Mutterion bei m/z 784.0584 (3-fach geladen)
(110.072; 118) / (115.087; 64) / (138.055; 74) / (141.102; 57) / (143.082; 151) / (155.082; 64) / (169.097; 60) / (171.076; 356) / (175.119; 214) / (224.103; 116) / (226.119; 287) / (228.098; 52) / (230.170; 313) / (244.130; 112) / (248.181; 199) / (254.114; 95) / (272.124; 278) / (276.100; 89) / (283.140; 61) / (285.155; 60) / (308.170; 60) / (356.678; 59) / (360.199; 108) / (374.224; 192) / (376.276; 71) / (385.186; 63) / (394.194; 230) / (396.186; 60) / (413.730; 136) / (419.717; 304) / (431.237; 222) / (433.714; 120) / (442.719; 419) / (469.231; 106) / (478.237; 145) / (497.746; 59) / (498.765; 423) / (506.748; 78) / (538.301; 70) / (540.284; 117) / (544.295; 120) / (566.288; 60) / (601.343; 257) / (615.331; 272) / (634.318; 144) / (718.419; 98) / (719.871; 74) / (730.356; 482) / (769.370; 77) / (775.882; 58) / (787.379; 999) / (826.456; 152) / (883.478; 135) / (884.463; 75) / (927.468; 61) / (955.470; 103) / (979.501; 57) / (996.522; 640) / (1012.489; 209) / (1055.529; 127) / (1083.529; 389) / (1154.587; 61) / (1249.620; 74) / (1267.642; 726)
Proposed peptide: [TMT6plex]-GSP[Oxidation]GADGPAGAP[Oxidation]GTP[Oxidation]GPQGIAGQR, probability 0.75 or something else, probability 0.25
Neutral mass: 2349.153 Da
Interpreted peaks: 175.119 [y1], 360.199 [y3], 431.237 [y4], 601.343 [y6], 826.456 [y8], 413.730 [y8^2], 883.478 [y9], 996.522 [y10], 498.765 [y10^2], 1154.587 [y12], 1267.642 [y13], 634.318 [y13^2], 374.224 [b2], 544.295 [b4], 615.331 [b5], 730.356 [b6], 787.379 [b7], 955.470 [b9], 1012.489 [b10], 1083.529 [b11], 979.501 [y10-NH3], 540.284 [y11-H2O^2], 1249.620 [y13-H2O], 769.370 [b7-H2O], 927.468 [a9], 1055.529 [a11], 141.102 [PA-CO internal], 143.082 [P[Oxidation]G-CO internal], 155.082 [GP internal], 169.097 [PA internal], 171.076 [P[Oxidation]G internal], 226.119 [PQ internal], 254.114 [P[Oxidation]GT-H2O internal], 272.124 [P[Oxidation]GT internal], 283.140 [GPQ internal], 396.186 [P[Oxidation]GPQ internal], 230.170 [intact tag]

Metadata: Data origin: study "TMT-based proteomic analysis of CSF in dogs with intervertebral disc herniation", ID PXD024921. Species: Canis lupus familiaris. The study profiles cerebrospinal fluid proteins in dogs with intervertebral disc herniation and in healthy control dogs, to find disease-related proteins and pathways. Nine affected and six healthy dogs were labelled with TMT 10-plex across two multiplexed experiments, each including a pooled internal standard. Metabolomics was done separately. Sample conditions: material: cerebrospinal fluid; multiplexed groups: intervertebral disc herniation and healthy control, with pooled internal standard. Protease used: trypsin. Source instrument: Q Exactive Plus.